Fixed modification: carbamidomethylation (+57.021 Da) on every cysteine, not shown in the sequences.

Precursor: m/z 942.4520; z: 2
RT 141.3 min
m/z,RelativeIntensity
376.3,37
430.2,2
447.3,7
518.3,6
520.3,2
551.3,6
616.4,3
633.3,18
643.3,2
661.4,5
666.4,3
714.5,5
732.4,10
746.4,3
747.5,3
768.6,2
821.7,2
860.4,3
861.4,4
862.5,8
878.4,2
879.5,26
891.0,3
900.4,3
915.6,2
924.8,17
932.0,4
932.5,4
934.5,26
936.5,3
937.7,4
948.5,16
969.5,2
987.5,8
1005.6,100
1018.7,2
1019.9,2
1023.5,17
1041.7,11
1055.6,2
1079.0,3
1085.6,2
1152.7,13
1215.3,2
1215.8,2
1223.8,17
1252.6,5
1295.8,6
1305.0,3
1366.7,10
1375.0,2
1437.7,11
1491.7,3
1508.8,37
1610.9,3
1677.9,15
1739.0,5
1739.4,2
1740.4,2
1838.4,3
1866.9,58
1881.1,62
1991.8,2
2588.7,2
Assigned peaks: 376.3 [y3 +TQK], 447.3 [y4 +A], 518.3 [y5 +A], 633.3 [y6 +D], 746.4 [y7 +L], 948.5 [y9 +SD], 1005.6 [y10 +G], 1152.7 [y11 +F], 1223.8 [y12 +A], 821.7 [y16^2], 661.4 [b6], 732.4 [b7 +A], 879.5 [b8 +F], 936.5 [b9 +G], 1023.5 [b10 +S], 1366.7 [b13 +DLD], 1437.7 [b14 +A], 1508.8 [b15 +A], 430.2 [y4-17], 616.4 [y6-17], 987.5 [y10-18], 643.3 [b6-18], 714.5 [b7-18], 862.5 [b8-17], 1491.7 [b15-17]
Peptide candidates:
* ELEAFAAFGSDLDAATQK (0.99)
Modifications: none
Molecular formula: C83H126N20O30
Error: -2.9 ppm
Bonds covered: 11 of 17
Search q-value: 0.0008

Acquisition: Sample origin: Desulfonema magnum str. Montpellier. Sample details: material: cells; medium: butyrate; extract: whole-cell lysate, in-solution tryptic digest (shotgun). The digest was prepared with trypsin. Note that the instrument was Bruker Daltonics amaZon series. Fragment m/z values are accurate only to about 0.5.